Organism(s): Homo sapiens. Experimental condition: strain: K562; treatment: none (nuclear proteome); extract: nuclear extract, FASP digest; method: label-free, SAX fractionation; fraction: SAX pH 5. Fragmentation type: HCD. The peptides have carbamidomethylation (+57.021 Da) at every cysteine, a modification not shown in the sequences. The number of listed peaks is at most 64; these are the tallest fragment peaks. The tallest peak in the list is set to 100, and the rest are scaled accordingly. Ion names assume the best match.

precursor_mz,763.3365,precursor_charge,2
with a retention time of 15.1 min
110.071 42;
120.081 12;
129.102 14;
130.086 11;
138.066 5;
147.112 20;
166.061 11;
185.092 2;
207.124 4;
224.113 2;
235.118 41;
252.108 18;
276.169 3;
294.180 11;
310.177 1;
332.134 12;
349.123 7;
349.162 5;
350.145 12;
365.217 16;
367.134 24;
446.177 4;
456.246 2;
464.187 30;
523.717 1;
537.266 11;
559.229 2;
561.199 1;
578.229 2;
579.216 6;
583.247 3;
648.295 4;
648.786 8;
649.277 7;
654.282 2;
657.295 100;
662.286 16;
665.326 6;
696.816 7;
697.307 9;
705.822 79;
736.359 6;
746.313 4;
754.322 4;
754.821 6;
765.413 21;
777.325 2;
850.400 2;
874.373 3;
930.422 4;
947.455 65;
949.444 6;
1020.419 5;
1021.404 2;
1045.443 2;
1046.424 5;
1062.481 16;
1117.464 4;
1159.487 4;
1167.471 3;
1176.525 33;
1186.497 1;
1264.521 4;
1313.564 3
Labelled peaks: 147.112 y1, 294.180 y2, 365.217 y3, 537.266 y5, 665.326 y6, 736.359 y7, 850.400 y8, 947.455 y9, 1062.481 y10, 1176.525 y11, 657.295 y12²⁺, 705.822 y13²⁺, 350.145 b3, 464.187 b4, 579.216 b5, 1046.424 b10, 523.717 b10²⁺, 129.102 y1-H2O, 130.086 y1-NH3, 276.169 y2-H2O, 648.295 y6-NH3, 930.422 y9-NH3, 648.786 y12-NH3²⁺, 696.816 y13-H2O²⁺, 697.307 y13-NH3²⁺, 332.134 b3-H2O, 446.177 b4-H2O, 561.199 b5-H2O, 185.092 a2, 754.322 p-H2O²⁺, 754.821 p-NH3²⁺, 207.124 internal PH-CO, 224.113 internal HN-CO, 235.118 internal PH, 252.108 internal HN, 349.162 internal PHN, 367.134 internal HND, 583.247 internal PNAQGD, 110.071 imm. H, 120.081 imm. F
Suggested sequence: DPHNDPNAQGDAFK (near certain, 99%)
PTMs: none
Molecular formula: C64H92N20O24
Calculated monoisotopic mass: 1524.6593 Da
Mass error: -0.6 ppm
Intensity explained: 85%
From protein: U1 small nuclear ribonucleoprotein 70 kDa (SNRNP70, P08621)
Position in protein: 90-103
Taxon: Homo sapiens
Measured neutral mass: 1524.658 Da
Order taken from the database: none